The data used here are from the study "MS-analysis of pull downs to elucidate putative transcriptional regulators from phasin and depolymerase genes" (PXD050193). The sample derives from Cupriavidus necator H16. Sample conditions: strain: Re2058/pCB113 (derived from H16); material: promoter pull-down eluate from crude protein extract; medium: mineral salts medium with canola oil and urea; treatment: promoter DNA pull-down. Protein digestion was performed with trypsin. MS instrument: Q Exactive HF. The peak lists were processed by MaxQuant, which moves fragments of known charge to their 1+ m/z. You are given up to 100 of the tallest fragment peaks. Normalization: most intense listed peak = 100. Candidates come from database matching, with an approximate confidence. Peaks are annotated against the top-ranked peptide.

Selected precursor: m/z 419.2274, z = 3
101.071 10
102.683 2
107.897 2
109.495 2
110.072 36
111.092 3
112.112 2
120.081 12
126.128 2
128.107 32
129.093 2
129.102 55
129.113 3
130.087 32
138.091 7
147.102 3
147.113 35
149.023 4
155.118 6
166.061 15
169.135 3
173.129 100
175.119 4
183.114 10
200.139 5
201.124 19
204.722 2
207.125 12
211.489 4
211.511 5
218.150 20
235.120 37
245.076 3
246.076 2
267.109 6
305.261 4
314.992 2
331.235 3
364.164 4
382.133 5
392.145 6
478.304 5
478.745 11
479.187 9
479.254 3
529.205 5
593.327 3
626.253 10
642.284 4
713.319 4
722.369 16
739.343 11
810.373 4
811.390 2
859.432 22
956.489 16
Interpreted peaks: [(147.113, "y1"), (218.150, "y2"), (331.235, "y3"), (478.304, "y4"), (593.327, "y5"), (722.369, "y6"), (859.432, "y7"), (956.489, "y8"), (478.745, "y8 2+"), (201.124, "b2"), (129.102, "y1-H2O"), (130.087, "y1-NH3"), (200.139, "y2-H2O"), (183.114, "b2-H2O"), (173.129, "a2"), (207.125, "int. PH-CO"), (235.120, "int. PH"), (245.076, "int. ED"), (267.109, "int. HE"), (364.164, "int. PHE"), (382.133, "int. HED"), (392.145, "int. EDF"), (479.187, "int. PHED"), (529.205, "int. HEDF"), (739.343, "int. PHEDFL"), (110.072, "imm H"), (120.081, "imm F")]
Plausible peptides: {"VTVPHEDFLAK": "99%"}
PTMs: none
Mass error: -0.4 ppm
Explained intensity: 77%
Backbone bonds with an ion: 9 of 10
Protein's organism: Cupriavidus necator